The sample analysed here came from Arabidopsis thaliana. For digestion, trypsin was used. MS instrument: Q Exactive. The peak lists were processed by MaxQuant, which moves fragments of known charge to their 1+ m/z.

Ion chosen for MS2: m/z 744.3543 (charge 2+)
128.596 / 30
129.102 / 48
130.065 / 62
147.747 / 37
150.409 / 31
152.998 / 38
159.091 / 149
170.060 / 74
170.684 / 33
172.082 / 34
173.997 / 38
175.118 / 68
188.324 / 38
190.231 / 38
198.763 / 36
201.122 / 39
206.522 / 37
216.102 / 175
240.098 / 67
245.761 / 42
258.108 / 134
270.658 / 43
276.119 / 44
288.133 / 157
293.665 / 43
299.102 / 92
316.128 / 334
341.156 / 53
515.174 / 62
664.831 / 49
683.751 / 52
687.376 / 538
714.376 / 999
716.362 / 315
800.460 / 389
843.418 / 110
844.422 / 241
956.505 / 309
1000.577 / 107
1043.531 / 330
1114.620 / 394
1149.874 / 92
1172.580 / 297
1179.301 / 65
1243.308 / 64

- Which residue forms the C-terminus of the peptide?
  Arginine, i.e. R.

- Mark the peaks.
  m/z 175.118: y1+
m/z 714.376: y6+
m/z 843.418: y7+
m/z 956.505: y8+
m/z 1043.531: y9+
m/z 1172.580: y10+
m/z 316.128: b2+
m/z 288.133: a2+
m/z 201.122: SI internal
m/z 159.091: W immonium

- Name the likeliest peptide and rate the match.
  WEESIEPAELER
Match confidence: 0.99

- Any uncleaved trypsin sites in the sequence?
  No missed cleavages.

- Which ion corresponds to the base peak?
  The peak at m/z 714.376 comes from y6+, that is, the last 6 residues (PAELER), charge 1+.